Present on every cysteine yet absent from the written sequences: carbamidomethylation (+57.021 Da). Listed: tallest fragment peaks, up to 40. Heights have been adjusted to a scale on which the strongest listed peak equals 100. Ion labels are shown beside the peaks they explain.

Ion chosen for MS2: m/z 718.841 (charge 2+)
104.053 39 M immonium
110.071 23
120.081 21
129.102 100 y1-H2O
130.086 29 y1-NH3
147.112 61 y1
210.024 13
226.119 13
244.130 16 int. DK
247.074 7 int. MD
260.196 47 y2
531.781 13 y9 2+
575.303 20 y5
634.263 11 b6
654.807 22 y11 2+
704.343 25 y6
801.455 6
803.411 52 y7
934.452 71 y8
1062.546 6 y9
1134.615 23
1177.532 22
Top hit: GAMDKMVEGEEIK
Conf.: 99%
Not ruled out: -
Modifications: none
Formula: C59H101N15O22S2
Matched intensity: 81%
Cleavages seen: 8 of 12
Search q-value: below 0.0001
Protein: Thiol:disulfide interchange protein (dsbC, Q88MU9)
Protein positions: 198-210
Taxon: Pseudomonas putida
Residues whose order the peaks leave open: G1-A2, M3-D4, G9-E11

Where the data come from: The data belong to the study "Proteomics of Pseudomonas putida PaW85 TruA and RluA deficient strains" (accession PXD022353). The origin of the sample is Pseudomonas putida KT2440. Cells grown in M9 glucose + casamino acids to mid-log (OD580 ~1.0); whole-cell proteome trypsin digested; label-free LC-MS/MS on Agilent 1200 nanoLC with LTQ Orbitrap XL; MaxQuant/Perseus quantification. Digestion enzyme: trypsin. The instrument was LTQ Orbitrap XL.